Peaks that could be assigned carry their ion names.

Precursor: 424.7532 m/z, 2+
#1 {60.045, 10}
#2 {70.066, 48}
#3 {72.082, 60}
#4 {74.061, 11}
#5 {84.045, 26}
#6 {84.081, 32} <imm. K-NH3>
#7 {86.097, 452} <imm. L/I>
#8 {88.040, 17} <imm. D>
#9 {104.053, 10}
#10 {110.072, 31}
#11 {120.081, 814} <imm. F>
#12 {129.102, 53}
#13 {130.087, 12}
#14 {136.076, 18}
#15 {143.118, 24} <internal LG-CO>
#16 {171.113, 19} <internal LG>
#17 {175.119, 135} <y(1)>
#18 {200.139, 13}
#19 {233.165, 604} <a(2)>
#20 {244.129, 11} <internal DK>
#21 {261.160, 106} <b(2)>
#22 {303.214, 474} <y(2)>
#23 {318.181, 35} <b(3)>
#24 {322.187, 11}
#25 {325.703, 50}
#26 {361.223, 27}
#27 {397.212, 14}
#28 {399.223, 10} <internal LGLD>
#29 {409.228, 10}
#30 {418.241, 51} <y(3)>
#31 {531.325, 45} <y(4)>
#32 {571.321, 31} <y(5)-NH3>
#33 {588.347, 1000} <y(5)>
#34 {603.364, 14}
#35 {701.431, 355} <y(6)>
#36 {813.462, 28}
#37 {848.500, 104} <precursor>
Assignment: FLGLDKR (confidence 99%)
PTMs: none | Mass error: +0.3 ppm | Matched intensity: 91% | Backbone bonds with an ion: 6 of 6 | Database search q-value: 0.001 | Source protein: Alanine--tRNA ligase (alaS, A0A7H8UDQ4) | Protein positions: 51-57 | Organism: Enterobacter cloacae | Precursor neutral mass: 847.492 Da

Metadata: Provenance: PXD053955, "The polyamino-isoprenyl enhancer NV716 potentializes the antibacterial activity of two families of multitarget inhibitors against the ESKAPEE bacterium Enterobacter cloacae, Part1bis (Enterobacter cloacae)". The specimen is from Enterobacter cloacae. Sample details: strain: ATCC 23355; material: cell lysate; extract: streptavidin enrichment of click-labelled proteins. The peptides result from digestion with trypsin. MS instrument: Q Exactive Plus. Fragment peaks have been charge-reduced to 1+ wherever their charge could be determined.